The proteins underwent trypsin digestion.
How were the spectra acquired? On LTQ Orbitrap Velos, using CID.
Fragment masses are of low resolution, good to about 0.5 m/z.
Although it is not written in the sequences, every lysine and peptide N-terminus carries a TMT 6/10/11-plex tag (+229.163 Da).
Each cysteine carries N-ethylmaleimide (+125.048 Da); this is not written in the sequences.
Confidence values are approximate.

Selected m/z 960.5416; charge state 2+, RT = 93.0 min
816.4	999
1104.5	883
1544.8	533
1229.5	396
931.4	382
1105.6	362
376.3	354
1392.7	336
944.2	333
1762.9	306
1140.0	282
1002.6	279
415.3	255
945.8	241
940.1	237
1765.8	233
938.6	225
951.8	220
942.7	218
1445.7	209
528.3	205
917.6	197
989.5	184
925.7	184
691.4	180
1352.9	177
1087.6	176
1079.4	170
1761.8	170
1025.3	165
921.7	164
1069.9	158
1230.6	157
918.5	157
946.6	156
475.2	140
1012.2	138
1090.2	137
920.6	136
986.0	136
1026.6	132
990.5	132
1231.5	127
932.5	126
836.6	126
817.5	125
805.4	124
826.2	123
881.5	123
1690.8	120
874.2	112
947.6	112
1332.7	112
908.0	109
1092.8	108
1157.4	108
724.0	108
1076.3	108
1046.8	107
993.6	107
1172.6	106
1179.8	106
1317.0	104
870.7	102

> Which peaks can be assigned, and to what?
376.3 -> y1, 415.3 -> b2, 475.2 -> y2, 528.3 -> b3, 691.4 -> b4, 805.4 -> b6, 816.4 -> y4, 817.5 -> y4 13C, 931.4 -> y5, 932.5 -> y5 13C, 951.8 -> p-H2O++, 989.5 -> b8, 990.5 -> b8 13C, 1002.6 -> y6, 1087.6 -> b9-NH3, 1104.5 -> b9, 1105.6 -> b9 13C, 1172.6 -> y8, 1229.5 -> y9, 1230.6 -> y9 13C, 1332.7 -> b10, 1392.7 -> y10, 1445.7 -> b11, 1544.8 -> b12

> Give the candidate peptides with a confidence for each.
GQLYGGLADCLVK (confident)

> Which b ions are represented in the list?
b2, b3, b4, b6, b8, b9, b10, b11 and b12.

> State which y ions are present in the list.
y1, y2, y4, y5, y6, y8, y9 and y10.

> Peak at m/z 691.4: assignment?
That peak, m/z 691.4, is b4: the first 4 residues (GQLY), charge 1+.